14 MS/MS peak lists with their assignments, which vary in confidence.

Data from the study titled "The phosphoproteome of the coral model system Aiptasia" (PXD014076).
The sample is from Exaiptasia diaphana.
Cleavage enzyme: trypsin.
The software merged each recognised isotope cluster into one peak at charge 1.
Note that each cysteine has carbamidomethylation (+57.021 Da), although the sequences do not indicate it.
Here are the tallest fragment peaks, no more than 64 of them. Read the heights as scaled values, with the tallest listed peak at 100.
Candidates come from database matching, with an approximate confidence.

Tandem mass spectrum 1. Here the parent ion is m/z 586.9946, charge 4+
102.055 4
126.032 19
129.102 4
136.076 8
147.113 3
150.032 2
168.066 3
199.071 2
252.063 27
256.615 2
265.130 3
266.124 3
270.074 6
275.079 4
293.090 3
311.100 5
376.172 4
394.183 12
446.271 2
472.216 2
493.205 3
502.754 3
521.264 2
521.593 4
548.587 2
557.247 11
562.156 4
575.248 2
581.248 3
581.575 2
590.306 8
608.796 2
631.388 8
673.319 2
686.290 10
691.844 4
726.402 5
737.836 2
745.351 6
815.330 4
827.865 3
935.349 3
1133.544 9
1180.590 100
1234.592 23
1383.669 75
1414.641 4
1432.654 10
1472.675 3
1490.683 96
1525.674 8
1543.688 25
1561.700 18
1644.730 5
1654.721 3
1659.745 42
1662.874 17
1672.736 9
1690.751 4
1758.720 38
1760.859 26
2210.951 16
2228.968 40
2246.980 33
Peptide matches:
1) HQQYEESET(ph)EEEDGKGNKK 65%
2) HQQYEES(ph)ETEEEDGKGNKK 25%
Source protein: Cytochrome b5 heme-binding domain-containing protein (A0A913Y338); Location: 193-211
Peak assignments for the first candidate: immonium E (102.055); y_1-H2O (129.102); immonium Y (136.076); y_1 (147.113); b_2 (266.124); b_3-H2O (376.172); b_3 (394.183); y_4 (446.271); y_9++ (502.754); b_4 (557.247); y_11-H3PO4++ (608.796); y_6 (631.388); y_12-H3PO4++ (673.319); b_5 (686.290); b_6 (815.330); y_10 (1133.544); y_13-H3PO4 (1432.654); y_14-H3PO4 (1561.700); y_15-H3PO4 (1690.751)

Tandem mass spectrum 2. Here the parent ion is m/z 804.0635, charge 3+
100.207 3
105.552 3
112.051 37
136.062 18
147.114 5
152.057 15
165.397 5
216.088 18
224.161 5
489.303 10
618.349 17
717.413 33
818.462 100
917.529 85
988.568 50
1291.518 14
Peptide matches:
1) EKS(ph)LLQNEGDDLAVTVETLQK 90%
Precursor error: +0.4 ppm
Peak assignments: y_1 (147.114); y_4 (489.303); y_5 (618.349); y_6 (717.413); y_7 (818.462); y_8 (917.529); y_9 (988.568); b_11-H2O (1291.518)

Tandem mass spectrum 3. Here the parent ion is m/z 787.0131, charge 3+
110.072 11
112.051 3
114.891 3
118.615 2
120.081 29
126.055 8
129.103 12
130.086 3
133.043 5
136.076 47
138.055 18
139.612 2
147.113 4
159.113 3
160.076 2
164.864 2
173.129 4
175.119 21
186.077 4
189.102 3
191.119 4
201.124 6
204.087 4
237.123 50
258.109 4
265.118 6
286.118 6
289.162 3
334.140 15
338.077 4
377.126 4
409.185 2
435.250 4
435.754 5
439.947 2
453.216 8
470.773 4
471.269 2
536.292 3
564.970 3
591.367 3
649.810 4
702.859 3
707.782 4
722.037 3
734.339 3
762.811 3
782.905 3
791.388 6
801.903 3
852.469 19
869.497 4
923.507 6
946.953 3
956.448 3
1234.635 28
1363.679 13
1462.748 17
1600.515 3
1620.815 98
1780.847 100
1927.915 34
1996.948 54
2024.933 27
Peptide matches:
1) TYS(ph)FCGTVEYMAPEVVNRR 90%
2) TYSFCGT(ph)VEYMAPEVVNRR 5%
Precursor error: +0.0 ppm; Source protein: Ribosomal protein S6 kinase (A0A913WXJ0); Location: 216-234
Peak assignments for the first candidate: immonium F (120.081); immonium C(cam) (133.043); immonium Y (136.076); int TV-CO (173.129); y_1 (175.119); int TV (201.124); a_2 (237.123); b_2 (265.118); b_3-H3PO4 (334.140); y_7++ (435.250); y_8++ (470.773); y_9++ (536.292); y_14-H2O++ (801.903); y_7-NH3 (852.469); y_7 (869.497); y_8-NH3 (923.507); y_10 (1234.635); y_11 (1363.679); y_12 (1462.748); y_14 (1620.815); y_15 (1780.847); y_16 (1927.915); y_17-H3PO4 (1996.948)

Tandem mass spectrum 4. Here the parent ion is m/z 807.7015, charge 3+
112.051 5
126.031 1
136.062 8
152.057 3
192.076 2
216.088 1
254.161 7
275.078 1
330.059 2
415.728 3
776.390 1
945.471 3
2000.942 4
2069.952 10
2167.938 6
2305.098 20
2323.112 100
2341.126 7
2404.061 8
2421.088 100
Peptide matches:
1) RPS(ph)SGNNNLNNIDDEQLRER 40%
2) RPSS(ph)GNNNLNNIDDEQLRER 20%
3) another sequence or form 40%
Peak assignments for the first candidate: b_2 (254.161); y_6++ (415.728); y_7 (945.471); y_17 (2000.942); y_18-H3PO4 (2069.952); y_18 (2167.938); p (2421.088)

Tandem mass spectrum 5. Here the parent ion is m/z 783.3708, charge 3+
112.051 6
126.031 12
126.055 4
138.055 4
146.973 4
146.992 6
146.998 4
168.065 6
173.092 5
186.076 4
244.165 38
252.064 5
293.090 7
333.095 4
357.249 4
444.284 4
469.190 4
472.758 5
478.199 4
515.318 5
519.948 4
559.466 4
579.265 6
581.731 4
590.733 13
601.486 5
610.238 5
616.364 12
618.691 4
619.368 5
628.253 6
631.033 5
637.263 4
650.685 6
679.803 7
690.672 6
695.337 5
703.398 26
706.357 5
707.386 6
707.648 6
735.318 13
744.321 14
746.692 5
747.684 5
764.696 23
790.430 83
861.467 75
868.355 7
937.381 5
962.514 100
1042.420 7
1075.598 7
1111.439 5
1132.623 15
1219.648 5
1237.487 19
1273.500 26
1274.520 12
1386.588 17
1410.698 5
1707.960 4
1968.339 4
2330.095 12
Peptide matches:
1) IRADSS(ph)TGSSSSGLTASSTASLPK 45%
2) IRADS(ph)STGSSSSGLTASSTASLPK 40%
3) IRADSST(ph)GSSSSGLTASSTASLPK 10%
Source protein: Protein NDRG3 (A0A913XT71); Location: 347-370
Peak assignments for the first candidate: int TA (173.092); y_2 (244.165); y_3 (357.249); y_4 (444.284); b_9-H2O++ (469.190); y_10-H2O++ (472.758); b_9++ (478.199); y_5 (515.318); y_6 (616.364); b_13-H2O++ (628.253); b_15-H3PO4++ (695.337); y_7 (703.398); b_15-H2O++ (735.318); b_15++ (744.321); y_8 (790.430); y_9 (861.467); b_8 (868.355); b_9-H2O (937.381); y_10 (962.514); b_10 (1042.420); y_11 (1075.598); b_11-H2O (1111.439); y_12 (1132.623); y_13 (1219.648); b_13 (1273.500); b_14 (1386.588)

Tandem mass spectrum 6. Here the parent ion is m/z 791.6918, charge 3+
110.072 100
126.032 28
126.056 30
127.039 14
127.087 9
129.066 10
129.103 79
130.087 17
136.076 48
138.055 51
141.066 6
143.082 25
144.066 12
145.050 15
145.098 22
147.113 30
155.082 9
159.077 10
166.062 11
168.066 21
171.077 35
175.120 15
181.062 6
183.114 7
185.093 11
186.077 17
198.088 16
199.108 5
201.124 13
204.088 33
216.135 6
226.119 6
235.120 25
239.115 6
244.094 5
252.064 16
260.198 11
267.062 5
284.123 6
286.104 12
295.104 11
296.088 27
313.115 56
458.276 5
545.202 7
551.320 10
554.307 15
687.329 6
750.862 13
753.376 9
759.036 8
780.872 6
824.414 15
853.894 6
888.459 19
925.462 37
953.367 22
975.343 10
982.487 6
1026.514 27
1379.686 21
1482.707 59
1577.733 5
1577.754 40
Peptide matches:
1) S(ph)QDLGSKPESTHTTASDQYLK 99%
Precursor error: +0.1 ppm; Source protein: BEACH domain-containing protein (A0A913YFF9); Location: 1299-1319
Peak assignments: immonium H (110.072); y_1-H2O (129.103); y_1-NH3 (130.087); immonium Y (136.076); y_1 (147.113); b_2-H3PO4 (198.088); y_2 (260.198); b_3-H3PO4 (313.115); y_4 (551.320); y_6 (753.376); p-H3PO4+++ (759.036); y_14-NH3++ (780.872); y_7 (824.414); y_8 (925.462); y_9 (1026.514); y_14 (1577.754)

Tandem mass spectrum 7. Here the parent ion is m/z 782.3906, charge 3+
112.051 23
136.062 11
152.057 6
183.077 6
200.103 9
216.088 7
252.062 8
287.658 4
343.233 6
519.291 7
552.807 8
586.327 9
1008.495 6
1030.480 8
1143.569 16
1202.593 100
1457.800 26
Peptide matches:
1) MDVSKPTGDVIPPGALT(ph)PNLSR 55%
2) another sequence or form 45%
Peak assignments: y_11-H3PO4++ (552.807); y_5 (586.327); y_9 (1008.495); b_10 (1030.480); b_11 (1143.569); y_11 (1202.593)

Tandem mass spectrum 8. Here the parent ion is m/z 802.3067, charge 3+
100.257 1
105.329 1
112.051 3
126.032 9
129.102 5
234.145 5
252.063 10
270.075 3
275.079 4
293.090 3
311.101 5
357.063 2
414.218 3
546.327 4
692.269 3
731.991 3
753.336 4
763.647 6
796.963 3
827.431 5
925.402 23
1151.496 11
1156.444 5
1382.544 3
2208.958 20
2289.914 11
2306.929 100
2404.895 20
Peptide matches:
1) KDEDGEGGPSDS(ph)PEPDS(ph)PSKSK 50%
2) KDEDGEGGPS(ph)DSPEPDS(ph)PSKSK 10%
3) another sequence or form 40%
Peak assignments for the first candidate: y_1-H2O (129.102); y_2 (234.145); y_8-H3PO4++ (414.218); y_5 (546.327); int PDS(ph)PSK (692.269); y_8-H3PO4 (827.431); y_8 (925.402); y_10 (1151.496); b_12-H3PO4 (1156.444); b_14-H3PO4 (1382.544); p (2404.895)

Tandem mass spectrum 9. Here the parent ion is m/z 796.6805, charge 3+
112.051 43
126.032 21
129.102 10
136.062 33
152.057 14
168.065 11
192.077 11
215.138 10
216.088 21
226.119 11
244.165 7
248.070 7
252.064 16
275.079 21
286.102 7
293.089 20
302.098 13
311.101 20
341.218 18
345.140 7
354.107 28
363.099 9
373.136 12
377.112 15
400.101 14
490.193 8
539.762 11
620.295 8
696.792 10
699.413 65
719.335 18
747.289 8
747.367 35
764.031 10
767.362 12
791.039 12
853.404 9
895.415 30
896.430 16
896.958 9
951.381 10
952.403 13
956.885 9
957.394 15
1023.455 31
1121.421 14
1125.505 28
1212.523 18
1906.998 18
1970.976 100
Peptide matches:
1) LKDSQS(ph)PDPQSTEGAFDSSPSK 70%
2) LKDS(ph)QSPDPQSTEGAFDSSPSK 15%
Source protein: E3 ubiquitin-protein ligase HACE1 (A0A913XLG7); Location: 384-405
Peak assignments for the first candidate: y_1-H2O (129.102); b_10-H3PO4++ (539.762); y_6 (620.295); y_14++ (719.335); p-H3PO4+++ (764.031); y_7 (767.362); b_8-H3PO4 (853.404); y_9 (895.415); b_8 (951.381); y_11 (1125.505); y_12 (1212.523)

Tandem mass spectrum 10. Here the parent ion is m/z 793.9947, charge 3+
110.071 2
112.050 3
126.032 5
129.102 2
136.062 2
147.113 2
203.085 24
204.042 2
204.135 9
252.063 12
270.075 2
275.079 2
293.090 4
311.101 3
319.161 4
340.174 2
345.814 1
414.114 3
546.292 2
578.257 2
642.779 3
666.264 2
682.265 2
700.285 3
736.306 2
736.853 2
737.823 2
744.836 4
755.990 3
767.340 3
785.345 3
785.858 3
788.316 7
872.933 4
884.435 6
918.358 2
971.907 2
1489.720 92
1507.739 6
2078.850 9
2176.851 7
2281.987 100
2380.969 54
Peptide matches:
1) RNS(ph)IDTVDDEHQNDDNIDGK 90%
Precursor error: +0.4 ppm
Peak assignments: immonium H (110.071); y_1-H2O (129.102); y_1 (147.113); y_2 (204.135); y_3 (319.161); b_3-H3PO4 (340.174); y_5 (546.292); y_10++ (578.257); y_11++ (642.779); b_5 (666.264); y_12++ (700.285); p-NH3+++ (788.316); y_17++ (971.907); b_18-H3PO4 (2078.850); b_18 (2176.851)

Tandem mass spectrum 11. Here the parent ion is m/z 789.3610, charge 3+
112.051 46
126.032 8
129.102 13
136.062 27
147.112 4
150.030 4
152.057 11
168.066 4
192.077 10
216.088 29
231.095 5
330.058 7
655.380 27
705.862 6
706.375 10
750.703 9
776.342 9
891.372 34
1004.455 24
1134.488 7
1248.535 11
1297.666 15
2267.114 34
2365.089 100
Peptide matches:
1) KLDGQISTM(ox)QDELDDAENEAK 90%
Precursor error: +0.9 ppm
Peak assignments: y_1-H2O (129.102); y_1 (147.112); b_6 (655.380); y_7 (776.342); y_8 (891.372); y_9 (1004.455); y_11 (1248.535)

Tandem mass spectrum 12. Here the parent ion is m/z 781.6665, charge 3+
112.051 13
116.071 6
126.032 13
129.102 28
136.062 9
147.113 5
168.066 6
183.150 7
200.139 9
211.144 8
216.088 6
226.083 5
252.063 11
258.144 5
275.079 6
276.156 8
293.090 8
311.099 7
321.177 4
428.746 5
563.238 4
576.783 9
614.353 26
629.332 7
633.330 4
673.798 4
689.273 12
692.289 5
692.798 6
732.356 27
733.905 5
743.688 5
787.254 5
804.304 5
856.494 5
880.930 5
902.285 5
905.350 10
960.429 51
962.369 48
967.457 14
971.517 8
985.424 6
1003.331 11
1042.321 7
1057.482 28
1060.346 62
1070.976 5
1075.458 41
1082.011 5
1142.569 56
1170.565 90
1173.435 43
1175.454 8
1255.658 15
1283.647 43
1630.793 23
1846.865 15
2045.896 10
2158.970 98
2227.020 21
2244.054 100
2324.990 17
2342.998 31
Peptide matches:
1) AKDEGKESDPILGTDGS(ph)GDDEK 99%
Precursor error: -0.9 ppm
Peak assignments: y_1-H2O (129.102); y_1 (147.113); int PI-CO (183.150); b_2 (200.139); int PI (211.144); y_2-H2O (258.144); y_2 (276.156); y_5 (563.238); b_11-H2O++ (576.783); b_6 (629.332); b_12-H2O++ (633.330); y_7-H3PO4 (689.273); y_13++ (692.289); y_7 (787.254); y_8-H3PO4 (804.304); y_8 (902.285); y_9-H3PO4 (905.350); b_9 (960.429); y_10-H3PO4 (962.369); y_9 (1003.331); b_10 (1057.482); y_10 (1060.346); y_11-H3PO4 (1075.458); a_11 (1142.569); b_11 (1170.565); y_11 (1173.435); a_12 (1255.658); b_12 (1283.647); y_20-H3PO4 (2045.896); p (2342.998)

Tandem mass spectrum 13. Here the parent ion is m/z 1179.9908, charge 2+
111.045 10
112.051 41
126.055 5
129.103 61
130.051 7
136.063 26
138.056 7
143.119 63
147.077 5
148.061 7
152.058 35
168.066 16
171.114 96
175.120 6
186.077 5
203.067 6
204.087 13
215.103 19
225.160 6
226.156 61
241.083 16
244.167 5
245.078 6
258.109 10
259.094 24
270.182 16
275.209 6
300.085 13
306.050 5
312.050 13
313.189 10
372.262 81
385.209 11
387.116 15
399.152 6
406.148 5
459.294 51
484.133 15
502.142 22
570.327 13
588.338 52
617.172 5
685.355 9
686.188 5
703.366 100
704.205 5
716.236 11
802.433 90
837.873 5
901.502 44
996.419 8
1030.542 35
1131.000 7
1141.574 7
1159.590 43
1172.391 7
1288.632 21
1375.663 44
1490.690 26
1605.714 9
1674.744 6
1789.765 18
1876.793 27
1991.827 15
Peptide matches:
1) AVVDSDS(ph)DDSEEEVVDESPKK 90%
2) AVVDS(ph)DSDDSEEEVVDESPKK 5%
Precursor error: +1.5 ppm; Source protein: Activated RNA polymerase II transcriptional coactivator p15 (A0A913XQD3); Location: 9-29
Peak assignments for the first candidate: y_1-H2O (129.103); a_2 (143.119); b_2 (171.114); int DS (203.067); int VD (215.103); int PK (226.156); int EE-H2O (241.083); int DE (245.078); int EE (259.094); b_3 (270.182); y_2 (275.209); int SPK (313.189); y_3 (372.262); b_4 (385.209); y_4 (459.294); y_5-H2O (570.327); y_5 (588.338); y_6-H2O (685.355); y_6 (703.366); y_7 (802.433); y_15-H3PO4++ (837.873); y_8 (901.502); y_18-H3PO4++ (996.419); y_9 (1030.542); p-H3PO4++ (1131.000); y_10-H2O (1141.574); y_10 (1159.590); y_11 (1288.632); y_12 (1375.663); y_13 (1490.690); y_14 (1605.714); y_15-H3PO4 (1674.744); y_16-H3PO4 (1789.765); y_17-H3PO4 (1876.793); y_18-H3PO4 (1991.827)

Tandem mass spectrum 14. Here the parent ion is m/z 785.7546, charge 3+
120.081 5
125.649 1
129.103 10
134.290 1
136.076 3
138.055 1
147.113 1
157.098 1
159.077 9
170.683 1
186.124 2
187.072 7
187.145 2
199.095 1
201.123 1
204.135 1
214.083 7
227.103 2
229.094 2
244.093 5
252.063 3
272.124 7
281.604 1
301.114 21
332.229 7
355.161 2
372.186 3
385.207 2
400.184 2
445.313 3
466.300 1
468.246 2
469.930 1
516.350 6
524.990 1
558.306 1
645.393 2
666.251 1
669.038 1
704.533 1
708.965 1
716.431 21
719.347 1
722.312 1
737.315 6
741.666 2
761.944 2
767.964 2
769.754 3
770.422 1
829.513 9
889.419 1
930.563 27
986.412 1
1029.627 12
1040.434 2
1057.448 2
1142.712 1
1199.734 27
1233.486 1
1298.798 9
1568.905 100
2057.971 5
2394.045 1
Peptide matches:
1) DAGGVNNDGSGLVGLVTIAEALKGK 99%
Precursor error: -0.9 ppm; Source protein: EGF-like domain-containing protein (A0A913XJQ7); Location: 115-139
Peak assignments: y_1-H2O (129.103); y_1 (147.113); int GV (157.098); a_2 (159.077); y_2-H2O (186.124); b_2 (187.072); int VT (201.123); y_2 (204.135); int NN (229.094); b_3 (244.093); int AEA (272.124); b_4 (301.114); y_3 (332.229); a_5 (372.186); int IAEA (385.207); b_5 (400.184); y_4 (445.313); y_5 (516.350); y_6 (645.393); y_7 (716.431); y_8 (829.513); y_9 (930.563); y_10 (1029.627); b_12-NH3 (1040.434); b_12 (1057.448); y_11 (1142.712); y_12 (1199.734); y_13 (1298.798)